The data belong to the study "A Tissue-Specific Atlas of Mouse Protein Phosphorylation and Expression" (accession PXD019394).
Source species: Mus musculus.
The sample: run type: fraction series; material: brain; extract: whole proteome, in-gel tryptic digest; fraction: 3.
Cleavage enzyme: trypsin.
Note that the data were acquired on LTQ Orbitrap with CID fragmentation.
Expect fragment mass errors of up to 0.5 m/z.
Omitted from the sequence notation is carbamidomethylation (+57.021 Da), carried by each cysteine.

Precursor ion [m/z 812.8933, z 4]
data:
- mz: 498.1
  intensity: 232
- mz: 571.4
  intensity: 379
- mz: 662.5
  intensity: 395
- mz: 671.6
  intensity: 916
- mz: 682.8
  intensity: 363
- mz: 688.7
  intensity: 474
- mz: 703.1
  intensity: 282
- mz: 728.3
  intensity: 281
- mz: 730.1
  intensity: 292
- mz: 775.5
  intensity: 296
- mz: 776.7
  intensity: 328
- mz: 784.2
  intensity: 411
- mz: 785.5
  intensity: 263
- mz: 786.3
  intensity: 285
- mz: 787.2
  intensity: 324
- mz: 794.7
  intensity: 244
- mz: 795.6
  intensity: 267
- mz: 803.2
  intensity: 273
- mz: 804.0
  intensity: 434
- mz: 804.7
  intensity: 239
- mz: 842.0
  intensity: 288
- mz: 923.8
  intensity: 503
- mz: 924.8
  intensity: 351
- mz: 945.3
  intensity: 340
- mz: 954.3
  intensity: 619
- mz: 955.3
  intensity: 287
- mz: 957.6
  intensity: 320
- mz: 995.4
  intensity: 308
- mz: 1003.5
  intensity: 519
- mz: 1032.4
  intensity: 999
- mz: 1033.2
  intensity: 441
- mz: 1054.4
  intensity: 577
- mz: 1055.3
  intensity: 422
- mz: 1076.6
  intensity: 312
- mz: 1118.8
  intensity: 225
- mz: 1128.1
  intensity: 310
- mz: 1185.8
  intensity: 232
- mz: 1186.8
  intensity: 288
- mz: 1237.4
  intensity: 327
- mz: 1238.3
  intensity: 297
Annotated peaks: y5 = 662.5, y6 +L = 775.5, y10 = 1185.8, y11²⁺ +R = 671.6, y12²⁺ +L = 728.3, y14²⁺ +DL = 842.0, y15²⁺ +Y = 923.8, y16²⁺ +C = 1003.5, y17²⁺ +T = 1054.4, y18²⁺ +F = 1128.1, b8²⁺ = 498.1, b9²⁺ +F = 571.4, b15²⁺ = 954.3, b16²⁺ +R = 1032.4, b16³⁺ = 688.7, b20²⁺ = 1237.4, y18-H2O²⁺ = 1118.8, y17³⁺ or b6-H2O = 703.1
Sequence: RECFGACLFTCYDLLRPDVVLETAWR picked at isotope +1 [25%]; R[Deamidated]ECFGACLFTCYDLLRPDVVLETAWR [15%]
The 1 Da shift has two readings: isotope or deamidation.
Precursor neutral mass: 3247.544 Da (M+1 peak)